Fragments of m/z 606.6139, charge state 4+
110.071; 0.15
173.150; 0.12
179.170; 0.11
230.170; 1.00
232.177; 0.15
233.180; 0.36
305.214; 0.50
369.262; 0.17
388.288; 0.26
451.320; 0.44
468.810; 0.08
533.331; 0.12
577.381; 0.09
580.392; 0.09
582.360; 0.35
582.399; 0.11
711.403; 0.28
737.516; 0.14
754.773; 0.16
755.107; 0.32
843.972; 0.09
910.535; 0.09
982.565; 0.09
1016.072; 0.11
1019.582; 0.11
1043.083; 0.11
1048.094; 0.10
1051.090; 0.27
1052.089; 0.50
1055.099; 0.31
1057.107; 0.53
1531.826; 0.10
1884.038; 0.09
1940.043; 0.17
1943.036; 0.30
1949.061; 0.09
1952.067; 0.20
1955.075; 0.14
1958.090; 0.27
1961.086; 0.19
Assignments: y1 +K(+304.21) (451.320), y2 +M (582.360), y3 +E (711.403), y9²⁺ (843.972), b1 +(+304.21)-K(+304.21) (737.516), b1²⁺ (369.262), b3²⁺ +AQ (468.810), b4²⁺ +E (533.331), tag ion (305.214)
Match: (+304.21)-K(+304.21)AQESQK(+304.21)EMK(+304.21) (0.99)
Formula: C81[13C]28H187N19[15N]8O30S
Monoisotopic mass: 2422.4360 Da
Bonds covered: 6 of 9
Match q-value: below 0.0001
Neutral mass: 2422.426 Da
Stretches of unproven order: A2-Q3, S5-K7

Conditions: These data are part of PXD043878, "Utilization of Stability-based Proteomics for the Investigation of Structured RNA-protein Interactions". The sample comes from Homo sapiens. The sample: strain: LNCaP; material: nuclear lysate. The digestion used trypsin. Instrument: Orbitrap Exploris 480, HCD.